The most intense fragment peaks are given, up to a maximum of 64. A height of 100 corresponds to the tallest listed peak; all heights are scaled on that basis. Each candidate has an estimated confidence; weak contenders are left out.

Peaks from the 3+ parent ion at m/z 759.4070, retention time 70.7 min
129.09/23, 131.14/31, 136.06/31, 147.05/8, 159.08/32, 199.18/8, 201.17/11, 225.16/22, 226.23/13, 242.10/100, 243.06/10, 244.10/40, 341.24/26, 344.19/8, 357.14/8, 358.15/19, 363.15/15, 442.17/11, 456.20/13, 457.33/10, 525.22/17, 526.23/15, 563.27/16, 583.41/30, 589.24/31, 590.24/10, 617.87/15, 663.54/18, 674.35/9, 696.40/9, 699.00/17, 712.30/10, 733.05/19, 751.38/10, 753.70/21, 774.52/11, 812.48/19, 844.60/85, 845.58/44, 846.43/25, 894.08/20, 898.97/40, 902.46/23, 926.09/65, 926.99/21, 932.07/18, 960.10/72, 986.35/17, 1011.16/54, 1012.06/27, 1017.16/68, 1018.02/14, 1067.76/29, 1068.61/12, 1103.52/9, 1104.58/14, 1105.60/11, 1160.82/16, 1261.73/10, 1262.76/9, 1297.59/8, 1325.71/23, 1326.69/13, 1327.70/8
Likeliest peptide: AFRDYLRQDIGEILIDNPK, 99%
Modified residues: none
Monoisotopic mass: 2275.1961 Da
Mass error: +1.4 ppm
Bond coverage: 7 of 18
Observed mass: 2275.199 Da
Residues whose order the peaks leave open: F2-D9, I10-E12
Identified fragments: 147.05 -> y1 | 244.10 -> y2 | 358.15 -> y3 | 1103.52 -> y18^2 | 583.41 -> b9^2 | 733.05 -> b12^2 | 902.46 -> b15^2 | 960.10 -> b16^2 | 1017.16 -> b17^2 | 129.09 -> y1-H2O | 456.20 -> y4-NH3 | 201.17 -> b2-H2O | 357.14 -> b3-H2O | 812.48 -> y7 or y14^2 | 753.70 -> prec-H2O^3 | 136.06 -> Y immonium

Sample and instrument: Proteins were digested with trypsin. Fragmentation by HCD; spectra measured on Orbitrap Fusion. The fragment scans are low resolution (about ±0.5 m/z).